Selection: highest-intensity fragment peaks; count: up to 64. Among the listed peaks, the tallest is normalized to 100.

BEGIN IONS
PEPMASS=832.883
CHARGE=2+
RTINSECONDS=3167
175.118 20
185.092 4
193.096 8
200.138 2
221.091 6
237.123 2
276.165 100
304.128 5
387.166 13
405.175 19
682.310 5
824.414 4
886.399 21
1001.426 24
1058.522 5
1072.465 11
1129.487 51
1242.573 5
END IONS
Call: GYTTLGADGFGFSDTR
Probability: 0.99
Not ruled out: none in contention
Theoretical neutral mass: 1663.7478 Da; Bond coverage: 9 of 15; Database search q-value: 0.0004; Residues the ladder does not order: G1-Y2, G9-F10, G11-D14
Ion assignments: 276.165 = y2 | 1129.487 = y11 | 1001.426 = y9 | 886.399 = y8 | 175.118 = y1 | 405.175 = b4-H2O | 1072.465 = y10 | 193.096 = a2 | 221.091 = b2 | 1242.573 = y12 | 304.128 = b3-H2O | 682.310 = y6

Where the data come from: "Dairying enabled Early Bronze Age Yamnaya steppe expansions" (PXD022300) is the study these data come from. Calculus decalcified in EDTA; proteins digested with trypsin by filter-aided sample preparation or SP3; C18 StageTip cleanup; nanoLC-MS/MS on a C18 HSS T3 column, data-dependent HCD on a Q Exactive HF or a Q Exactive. The peptides result from digestion with trypsin. Spectrometer: Q Exactive HF.